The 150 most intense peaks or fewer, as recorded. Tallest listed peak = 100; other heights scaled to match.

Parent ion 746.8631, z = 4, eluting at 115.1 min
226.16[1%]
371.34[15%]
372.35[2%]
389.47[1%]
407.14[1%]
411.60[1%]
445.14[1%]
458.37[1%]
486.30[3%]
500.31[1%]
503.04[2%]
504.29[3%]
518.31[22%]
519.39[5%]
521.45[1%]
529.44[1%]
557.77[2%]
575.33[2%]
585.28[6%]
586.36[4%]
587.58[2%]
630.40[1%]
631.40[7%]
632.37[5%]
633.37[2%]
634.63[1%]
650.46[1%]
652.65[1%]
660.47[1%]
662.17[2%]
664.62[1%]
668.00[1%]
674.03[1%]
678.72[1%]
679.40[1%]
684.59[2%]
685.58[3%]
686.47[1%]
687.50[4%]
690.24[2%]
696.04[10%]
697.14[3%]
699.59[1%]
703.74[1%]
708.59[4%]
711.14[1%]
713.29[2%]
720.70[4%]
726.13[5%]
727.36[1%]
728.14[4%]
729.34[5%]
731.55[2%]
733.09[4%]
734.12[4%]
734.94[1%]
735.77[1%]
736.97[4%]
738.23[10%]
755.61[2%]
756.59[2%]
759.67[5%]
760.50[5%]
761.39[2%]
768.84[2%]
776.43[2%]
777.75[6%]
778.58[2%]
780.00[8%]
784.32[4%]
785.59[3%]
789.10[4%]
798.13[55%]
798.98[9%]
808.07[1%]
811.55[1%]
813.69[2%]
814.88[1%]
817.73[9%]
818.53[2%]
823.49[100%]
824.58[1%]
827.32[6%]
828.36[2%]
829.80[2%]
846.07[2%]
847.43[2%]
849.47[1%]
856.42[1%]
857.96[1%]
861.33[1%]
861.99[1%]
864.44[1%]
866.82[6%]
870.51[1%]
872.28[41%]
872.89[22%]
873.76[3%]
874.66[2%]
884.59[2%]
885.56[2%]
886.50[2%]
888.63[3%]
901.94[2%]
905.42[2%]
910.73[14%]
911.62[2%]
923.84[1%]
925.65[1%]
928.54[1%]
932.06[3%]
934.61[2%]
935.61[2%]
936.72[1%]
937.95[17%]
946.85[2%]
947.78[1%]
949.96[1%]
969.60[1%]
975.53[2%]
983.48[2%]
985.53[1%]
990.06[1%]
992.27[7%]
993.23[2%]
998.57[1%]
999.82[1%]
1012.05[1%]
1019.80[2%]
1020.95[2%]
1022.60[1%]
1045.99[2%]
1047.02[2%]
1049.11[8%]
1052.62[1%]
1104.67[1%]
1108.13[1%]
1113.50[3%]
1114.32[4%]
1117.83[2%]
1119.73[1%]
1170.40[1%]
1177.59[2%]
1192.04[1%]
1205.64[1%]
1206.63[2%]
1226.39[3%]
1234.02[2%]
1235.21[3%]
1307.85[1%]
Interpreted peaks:
371.34: y3
372.35: y3+i
518.31: y4
519.39: y4+i
631.40: y5
696.04: y11(2+) or y17-H2O(3+)
798.13: b14(2+)
823.49: b21(3+)
872.28: b22(3+)
888.63: y7
910.73: b16(2+)
1049.11: b18(2+)
1113.50: b19(2+)
1177.59: b20(2+)
Candidate peptides:
* HPEFEAGNVHTDFIPQYNEQLFPVR [0.90]
Elemental formula: C137H194N36O40 | Theoretical neutral mass: 2983.4253 Da | Precursor error: -0.7 ppm | Cleavages seen: 7 of 24 | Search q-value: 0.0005 | Observed mass: 2983.423 Da

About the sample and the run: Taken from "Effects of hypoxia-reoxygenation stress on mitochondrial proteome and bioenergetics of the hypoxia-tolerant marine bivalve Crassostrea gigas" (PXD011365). Organism: Magallana gigas. Recorded for this sample: material: gill mitochondria; extract: phosphoprotein-enriched mitochondrial proteins. Proteins were digested with trypsin. Which fragmentation method? CID. Fragment masses are of low resolution, good to about 0.5 m/z.